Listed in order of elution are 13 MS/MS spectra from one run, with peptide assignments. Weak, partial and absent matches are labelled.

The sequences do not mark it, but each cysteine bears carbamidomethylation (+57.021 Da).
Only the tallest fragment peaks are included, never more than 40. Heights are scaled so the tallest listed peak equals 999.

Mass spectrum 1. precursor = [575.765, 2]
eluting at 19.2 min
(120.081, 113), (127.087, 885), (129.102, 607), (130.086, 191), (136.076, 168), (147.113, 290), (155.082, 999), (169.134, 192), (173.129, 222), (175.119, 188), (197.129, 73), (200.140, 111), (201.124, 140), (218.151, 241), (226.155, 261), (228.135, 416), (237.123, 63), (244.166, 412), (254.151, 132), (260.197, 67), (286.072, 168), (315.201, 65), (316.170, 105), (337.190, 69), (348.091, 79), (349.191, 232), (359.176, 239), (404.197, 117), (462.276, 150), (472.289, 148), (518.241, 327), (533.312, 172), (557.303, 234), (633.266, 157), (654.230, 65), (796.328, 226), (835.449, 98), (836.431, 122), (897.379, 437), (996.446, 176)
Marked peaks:
a2: 127.087
y1-H2O: 129.102
y1-NH3: 130.086
immonium Y: 136.076
y1: 147.113
b2: 155.082
int. PV-CO: 169.134
int. VT-CO: 173.129
int. PV: 197.129
int. VT: 201.124
a3: 226.155
y2: 244.166
b3: 254.151
b4-H2O: 337.190
y3: 404.197
y4: 518.241
y5: 633.266
y6: 796.328
y7: 897.379
y8: 996.446
Peptide call: GPVTYN[Deamidated]NCPK
Assignment confidence: probable, 95%
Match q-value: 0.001

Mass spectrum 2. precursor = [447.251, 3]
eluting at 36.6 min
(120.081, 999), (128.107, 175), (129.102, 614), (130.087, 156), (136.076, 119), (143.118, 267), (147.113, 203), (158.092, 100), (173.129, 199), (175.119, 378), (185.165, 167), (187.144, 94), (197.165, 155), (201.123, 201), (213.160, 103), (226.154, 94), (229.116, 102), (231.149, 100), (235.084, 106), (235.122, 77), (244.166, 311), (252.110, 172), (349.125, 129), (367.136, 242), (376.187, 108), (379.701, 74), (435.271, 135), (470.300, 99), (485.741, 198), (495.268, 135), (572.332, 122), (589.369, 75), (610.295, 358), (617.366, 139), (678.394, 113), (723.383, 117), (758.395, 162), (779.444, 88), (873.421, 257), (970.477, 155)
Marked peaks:
immonium F: 120.081
y1-H2O: 129.102
y1-NH3: 130.087
y1: 147.113
y2-H2O: 226.154
y2: 244.166
int. N[Deamidated]NH: 367.136
int. VEF: 376.187
b4: 470.300
y4: 495.268
a5: 589.369
y5: 610.295
b5: 617.366
y6: 723.383
Peptide call: KIVEFLN[Deamidated]NHPK
Assignment confidence: probable, 95%
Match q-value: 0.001

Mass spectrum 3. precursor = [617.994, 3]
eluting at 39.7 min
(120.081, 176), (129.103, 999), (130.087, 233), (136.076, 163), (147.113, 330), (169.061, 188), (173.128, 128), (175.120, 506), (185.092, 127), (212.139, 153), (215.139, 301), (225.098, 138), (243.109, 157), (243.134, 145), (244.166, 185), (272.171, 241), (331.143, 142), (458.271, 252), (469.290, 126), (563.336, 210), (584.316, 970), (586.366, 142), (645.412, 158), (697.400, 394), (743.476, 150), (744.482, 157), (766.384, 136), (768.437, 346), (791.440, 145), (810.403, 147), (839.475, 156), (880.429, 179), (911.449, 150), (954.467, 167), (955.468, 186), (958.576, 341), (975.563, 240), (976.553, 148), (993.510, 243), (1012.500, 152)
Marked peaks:
b2-NH3 2+: 120.081
y1-H2O: 129.103
y1-NH3: 130.087
immonium Y: 136.076
y1: 147.113
b4: 469.290
b5: 584.316
b6: 697.400
b7: 768.437
y6: 810.403
b8: 839.475
y7: 911.449
y8: 1012.500
Peptide call: RVNVDIAATTEENYKK isolated at M+1
Assignment confidence: secure, 99%
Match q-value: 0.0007

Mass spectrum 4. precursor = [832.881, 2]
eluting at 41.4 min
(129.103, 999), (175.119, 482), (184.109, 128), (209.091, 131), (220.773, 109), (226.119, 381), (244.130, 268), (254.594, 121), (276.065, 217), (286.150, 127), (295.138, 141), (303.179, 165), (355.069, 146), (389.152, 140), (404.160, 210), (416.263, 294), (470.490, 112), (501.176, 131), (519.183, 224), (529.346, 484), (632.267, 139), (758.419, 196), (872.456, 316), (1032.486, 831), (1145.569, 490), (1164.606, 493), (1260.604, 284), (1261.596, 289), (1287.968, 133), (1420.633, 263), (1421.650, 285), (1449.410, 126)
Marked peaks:
y1: 175.119
b2-H2O: 226.119
b2: 244.130
int. CD: 276.065
y2-NH3: 286.150
y2: 303.179
int. CDI: 389.152
b3: 404.160
y3: 416.263
b4-H2O: 501.176
b4: 519.183
y4: 529.346
b5: 632.267
y6: 758.419
y7: 872.456
y8: 1032.486
y9: 1145.569
y10: 1260.604
y11: 1420.633
Peptide call: DKCDICNNDIIQR isolated at M+1
Assignment confidence: secure, 99%
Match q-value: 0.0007

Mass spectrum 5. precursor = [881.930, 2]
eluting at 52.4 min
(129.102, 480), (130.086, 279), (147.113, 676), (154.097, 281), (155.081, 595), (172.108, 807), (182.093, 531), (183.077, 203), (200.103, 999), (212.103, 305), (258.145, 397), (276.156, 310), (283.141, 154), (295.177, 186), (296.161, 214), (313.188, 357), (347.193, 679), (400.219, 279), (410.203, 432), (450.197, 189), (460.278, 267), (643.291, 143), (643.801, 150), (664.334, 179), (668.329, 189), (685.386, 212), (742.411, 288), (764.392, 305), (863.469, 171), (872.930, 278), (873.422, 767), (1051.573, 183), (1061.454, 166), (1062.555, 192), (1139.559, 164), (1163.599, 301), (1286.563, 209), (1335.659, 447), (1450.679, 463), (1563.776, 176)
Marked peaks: none made
Peptide call: unidentified

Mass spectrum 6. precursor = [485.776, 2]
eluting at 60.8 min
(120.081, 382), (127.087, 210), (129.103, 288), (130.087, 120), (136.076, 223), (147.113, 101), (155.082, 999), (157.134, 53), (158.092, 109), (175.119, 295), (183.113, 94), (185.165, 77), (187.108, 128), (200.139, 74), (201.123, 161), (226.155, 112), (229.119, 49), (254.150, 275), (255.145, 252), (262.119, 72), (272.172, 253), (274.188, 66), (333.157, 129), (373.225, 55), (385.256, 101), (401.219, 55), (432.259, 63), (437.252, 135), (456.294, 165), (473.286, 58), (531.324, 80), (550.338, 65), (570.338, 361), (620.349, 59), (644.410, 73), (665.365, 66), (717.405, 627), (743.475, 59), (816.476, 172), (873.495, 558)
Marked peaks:
immonium F: 120.081
a2: 127.087
b2: 155.082
y1-NH3: 158.092
y1: 175.119
a3: 226.155
b3: 254.150
y2-NH3: 255.145
int. FN: 262.119
y2: 272.172
int. FNA: 333.157
a4: 373.225
y3: 385.256
b4: 401.219
y8 2+: 437.252
y4: 456.294
y5: 570.338
y6: 717.405
y7: 816.476
y8: 873.495
Peptide call: PGVFNALPR
Assignment confidence: secure, 99%
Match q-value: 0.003

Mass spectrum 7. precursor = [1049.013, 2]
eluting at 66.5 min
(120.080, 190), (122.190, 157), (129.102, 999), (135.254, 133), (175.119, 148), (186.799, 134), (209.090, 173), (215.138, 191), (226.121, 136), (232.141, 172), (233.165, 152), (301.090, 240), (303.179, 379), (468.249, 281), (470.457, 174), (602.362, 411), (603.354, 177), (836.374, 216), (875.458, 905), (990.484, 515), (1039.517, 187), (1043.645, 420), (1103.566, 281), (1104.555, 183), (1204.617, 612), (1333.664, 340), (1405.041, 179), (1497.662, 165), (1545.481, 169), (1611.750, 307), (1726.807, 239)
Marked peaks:
y1: 175.119
a2: 215.138
y2: 232.141
y3: 303.179
b4-H2O: 468.249
y6: 602.362
y9: 875.458
y10: 990.484
y11: 1103.566
y12: 1204.617
y13: 1333.664
Peptide call: EIKDNYETLDGTDVTVAGR isolated at M+1
Assignment confidence: probable, 95%
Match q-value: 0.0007

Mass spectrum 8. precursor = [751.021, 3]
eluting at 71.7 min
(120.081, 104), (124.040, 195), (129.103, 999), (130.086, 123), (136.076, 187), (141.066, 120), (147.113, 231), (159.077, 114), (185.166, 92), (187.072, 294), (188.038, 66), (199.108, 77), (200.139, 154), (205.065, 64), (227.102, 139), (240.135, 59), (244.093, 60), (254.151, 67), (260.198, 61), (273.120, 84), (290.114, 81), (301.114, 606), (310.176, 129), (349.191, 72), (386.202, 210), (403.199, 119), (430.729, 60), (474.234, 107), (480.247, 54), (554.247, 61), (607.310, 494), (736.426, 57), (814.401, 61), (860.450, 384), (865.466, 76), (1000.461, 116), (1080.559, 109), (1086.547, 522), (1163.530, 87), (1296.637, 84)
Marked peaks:
immonium F: 120.081
y1-H2O: 129.103
y1-NH3: 130.086
immonium Y: 136.076
y1: 147.113
y2: 310.176
y4: 554.247
y6: 814.401
y8: 1000.461
y9: 1163.530
Peptide call: IKQDTEDEKYGEFLDEYK isolated at M+1
Assignment confidence: probable, 90%
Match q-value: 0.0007

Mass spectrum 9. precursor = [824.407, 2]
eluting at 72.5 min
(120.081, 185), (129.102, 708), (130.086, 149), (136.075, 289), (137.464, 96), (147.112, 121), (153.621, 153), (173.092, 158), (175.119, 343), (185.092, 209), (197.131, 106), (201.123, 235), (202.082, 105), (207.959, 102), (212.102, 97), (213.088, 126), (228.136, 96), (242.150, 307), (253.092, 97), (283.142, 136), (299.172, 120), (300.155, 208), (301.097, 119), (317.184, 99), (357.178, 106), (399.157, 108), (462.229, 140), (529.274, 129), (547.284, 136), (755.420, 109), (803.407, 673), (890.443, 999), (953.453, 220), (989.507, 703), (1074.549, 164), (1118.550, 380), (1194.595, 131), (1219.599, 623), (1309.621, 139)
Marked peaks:
y1: 175.119
int. SP: 185.092
int. IQ: 242.150
b3: 300.155
int. DIQ: 357.178
y4: 462.229
y7: 803.407
y8: 890.443
y9: 989.507
y10: 1118.550
y11: 1219.599
Peptide call: ADIQTEVSPIMGTER isolated at M+1
Assignment confidence: secure, 99%
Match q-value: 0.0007

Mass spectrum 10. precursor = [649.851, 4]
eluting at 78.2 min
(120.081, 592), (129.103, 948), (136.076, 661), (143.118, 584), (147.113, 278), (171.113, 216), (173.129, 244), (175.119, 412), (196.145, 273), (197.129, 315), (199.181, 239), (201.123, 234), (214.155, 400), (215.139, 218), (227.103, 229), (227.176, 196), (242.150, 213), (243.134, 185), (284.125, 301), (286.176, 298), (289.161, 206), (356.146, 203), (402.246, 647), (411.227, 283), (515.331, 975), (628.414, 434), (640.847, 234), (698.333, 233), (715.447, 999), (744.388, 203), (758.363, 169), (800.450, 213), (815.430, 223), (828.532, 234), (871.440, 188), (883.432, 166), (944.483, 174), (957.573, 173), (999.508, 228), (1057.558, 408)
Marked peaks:
immonium Y: 136.076
int. LS-CO: 173.129
y1: 175.119
int. LL-CO: 199.181
int. LS: 201.123
int. IQ-CO: 214.155
int. EL-CO: 215.139
int. PE: 227.103
int. LL: 227.176
int. IQ: 242.150
int. EL: 243.134
int. PAD: 284.125
y2: 289.161
int. PEE: 356.146
y3: 402.246
y4: 515.331
y5: 628.414
y11-H2O 2+: 640.847
y6: 715.447
b7: 758.363
y7: 828.532
b8: 871.440
b16 2+: 883.432
y8: 957.573
b9: 999.508
Peptide call: KNHASGYIQKPADPEELSLLINR isolated at M+3
Assignment confidence: secure, 99%
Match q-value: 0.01

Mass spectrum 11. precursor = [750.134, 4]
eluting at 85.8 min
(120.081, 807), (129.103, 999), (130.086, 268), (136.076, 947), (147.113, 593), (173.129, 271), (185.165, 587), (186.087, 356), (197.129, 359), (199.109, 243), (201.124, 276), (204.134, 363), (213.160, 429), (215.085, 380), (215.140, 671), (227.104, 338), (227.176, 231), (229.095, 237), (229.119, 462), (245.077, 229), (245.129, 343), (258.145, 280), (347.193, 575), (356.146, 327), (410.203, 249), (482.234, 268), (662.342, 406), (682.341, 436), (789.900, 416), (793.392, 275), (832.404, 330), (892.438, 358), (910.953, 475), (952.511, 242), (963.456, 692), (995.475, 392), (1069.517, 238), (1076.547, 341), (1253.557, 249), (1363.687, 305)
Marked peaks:
y1-H2O: 129.103
y1-NH3: 130.086
immonium Y: 136.076
y1: 147.113
int. GGA: 186.087
b2: 229.095
y2-H2O: 258.145
y3: 347.193
b8 2+: 482.234
y15 2+: 789.900
b15-NH3 2+: 793.392
y17 2+: 910.953
b8: 963.456
b9: 1076.547
Peptide call: NNLKTDYNLVELGGANRYETNVAVAEK isolated at M+2
Assignment confidence: probable, 90%
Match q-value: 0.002

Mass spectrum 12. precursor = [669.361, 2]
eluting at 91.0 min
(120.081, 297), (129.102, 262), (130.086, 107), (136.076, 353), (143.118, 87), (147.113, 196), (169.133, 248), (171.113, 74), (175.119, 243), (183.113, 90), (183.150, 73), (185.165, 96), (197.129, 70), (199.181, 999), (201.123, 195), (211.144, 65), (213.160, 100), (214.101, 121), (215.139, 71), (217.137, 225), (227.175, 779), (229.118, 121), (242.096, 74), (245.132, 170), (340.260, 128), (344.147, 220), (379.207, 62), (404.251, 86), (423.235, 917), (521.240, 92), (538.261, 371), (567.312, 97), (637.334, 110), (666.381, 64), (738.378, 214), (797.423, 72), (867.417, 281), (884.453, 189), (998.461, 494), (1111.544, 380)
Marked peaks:
immonium F: 120.081
y1: 175.119
int. TV-H2O: 183.113
a2: 199.181
int. TV: 201.123
int. IM-CO: 217.137
b2: 227.175
int. IM: 245.132
b3: 340.260
y3: 423.235
y4-NH3: 521.240
y4: 538.261
y5: 637.334
y6: 738.378
y7: 867.417
y8: 998.461
y9: 1111.544
Peptide call: LIIMETVN[Deamidated]TFR
Assignment confidence: secure, 99%
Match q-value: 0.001

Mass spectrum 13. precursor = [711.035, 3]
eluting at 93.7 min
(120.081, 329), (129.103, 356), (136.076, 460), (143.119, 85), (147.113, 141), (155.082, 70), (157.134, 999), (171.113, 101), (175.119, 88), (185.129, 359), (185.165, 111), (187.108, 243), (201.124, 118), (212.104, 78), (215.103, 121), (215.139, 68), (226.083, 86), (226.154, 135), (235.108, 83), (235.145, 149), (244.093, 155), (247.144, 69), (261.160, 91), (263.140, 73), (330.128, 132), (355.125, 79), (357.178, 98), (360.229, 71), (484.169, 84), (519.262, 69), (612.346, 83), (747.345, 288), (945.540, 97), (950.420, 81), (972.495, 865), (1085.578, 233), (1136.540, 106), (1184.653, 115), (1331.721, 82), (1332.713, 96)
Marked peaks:
immonium F: 120.081
a2: 157.134
y1: 175.119
b2: 185.129
int. EN-H2O: 226.083
int. PK: 226.154
int. EN: 244.093
int. FV: 247.144
int. LF: 261.160
int. NEL: 357.178
int. LFV: 360.229
y4: 519.262
y6: 747.345
y8: 972.495
y9: 1085.578
y10: 1184.653
y11: 1331.721
y11 iso1: 1332.713
Peptide call: AIEENELFVIPKPMSQER isolated at M+1
Assignment confidence: probable, 90%
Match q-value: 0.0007

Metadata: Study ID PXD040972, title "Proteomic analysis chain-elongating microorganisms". A chain-elongating enrichment culture dominated by Clostridium kluyveri was grown in batch bioreactors with ethanol as the only substrate (or with added acetate or butyrate) to test whether the catabolic stoichiometry shifts, for example to direct ethanol-to-hexanoate conversion. Whole-cell shotgun proteomics compared biomass from the inoculum with samples taken at the start of later metabolic phases of the ethanol-only batch, each injected in technical replicate. The sample: organism: Clostridium kluyveri-dominated enrichment culture; material: cell pellet; medium: mineral medium. Protease used: trypsin. Instrument = Q Exactive; fragmentation = HCD.